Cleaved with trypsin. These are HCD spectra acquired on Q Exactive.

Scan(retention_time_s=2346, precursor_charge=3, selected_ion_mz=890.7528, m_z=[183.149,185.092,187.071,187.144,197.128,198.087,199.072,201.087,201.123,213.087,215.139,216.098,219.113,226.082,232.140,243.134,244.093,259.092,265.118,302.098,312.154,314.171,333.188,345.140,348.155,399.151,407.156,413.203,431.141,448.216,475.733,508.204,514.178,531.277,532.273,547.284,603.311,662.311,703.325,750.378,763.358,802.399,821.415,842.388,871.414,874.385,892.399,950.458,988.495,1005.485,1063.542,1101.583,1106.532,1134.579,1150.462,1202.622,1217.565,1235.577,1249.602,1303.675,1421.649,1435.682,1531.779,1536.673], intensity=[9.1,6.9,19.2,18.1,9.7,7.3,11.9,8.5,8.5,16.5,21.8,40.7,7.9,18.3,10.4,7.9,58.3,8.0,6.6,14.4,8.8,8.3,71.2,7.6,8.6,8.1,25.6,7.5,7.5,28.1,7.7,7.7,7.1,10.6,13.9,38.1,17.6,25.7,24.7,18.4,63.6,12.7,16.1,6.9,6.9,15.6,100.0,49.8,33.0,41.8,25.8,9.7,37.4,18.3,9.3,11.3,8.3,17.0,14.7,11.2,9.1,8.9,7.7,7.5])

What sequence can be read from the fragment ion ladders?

With a charge of 3+, the precursor at m/z 890.7528 amounts to 2669.237 Da as a neutral molecule.

y series, read from the C-terminus, starting from water plus a proton (19.018):
y2 232.140: +213.122 = a gap that could be G + R, or N + V
y3 333.188: +101.048 = T
y4 448.216: +115.028 = D
y5 547.284: +99.068 = V
y6 662.311: +115.027 = D
y7 763.358: +101.047 = T
y8 892.399: +129.041 = E
y9 1005.485: +113.086 = L/I
y10 1106.532: +101.047 = T
y11 1235.577: +129.045 = E
y 1421.649: +186.072 = a gap that could be W, or A + D, or E + G
y 1536.673: +115.024 = D
Remainder from the last y ion to MH+: 1133.57 = residues not identified by this step

Stepping through the b ions from the N-terminus, beginning from a proton (1.007):
b 532.273: +531.266 = residues not identified by this step
b 603.311: +71.038 = A
b 750.378: +147.067 = F
b 821.415: +71.037 = A
b 950.458: +129.043 = E
b 1063.542: +113.084 = L/I
b 1134.579: +71.037 = A
b 1249.602: +115.023 = D
b 1435.682: +186.080 = a gap that could be W, or A + D, or E + G

So far the sequence reads [gap 531.266]AFAELAD[gap 186.080]ETLETDVDT[gap 213.122], with masses in place of the unread parts. L = Leu or Ile.

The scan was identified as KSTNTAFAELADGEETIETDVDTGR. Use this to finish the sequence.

KSTNT accounts for the 531.266 gap (calc. 531.265).
GE accounts for the 186.080 gap (calc. 186.064).
GR accounts for the 213.122 gap (calc. 213.123).
The whole peptide comes to 2669.230 Da, against 2669.237 measured.

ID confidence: high
Identified fragments:
- int AD, 187.071
- int TI-CO, 187.144
- int TI-H2O, 197.128
- int AE, 201.087
- int TI, 215.139
- y4-NH3++, 216.098
- int AF, 219.113
- y2+, 232.140
- int EL, 243.134
- int ADG, 244.093
- int EE, 259.092
- int DGE, 302.098
- int AEL, 314.171
- y3+, 333.188
- int FAE, 348.155
- int DGEE, 431.141
- y4+, 448.216
- b9++, 475.733
- b5+, 532.273
- y5+, 547.284
- b6+, 603.311
- y6+, 662.311
- b7+, 750.378
- y7+, 763.358
- b8+, 821.415
- y8-H2O+, 874.385
- y8+, 892.399
- b9+, 950.458
- y9+, 1005.485
- b10+, 1063.542
- y10+, 1106.532
- b11+, 1134.579
- y11-H2O+, 1217.565
- y11+, 1235.577
- b12+, 1249.602
- y13+, 1421.649
- b14+, 1435.682
- y14+, 1536.673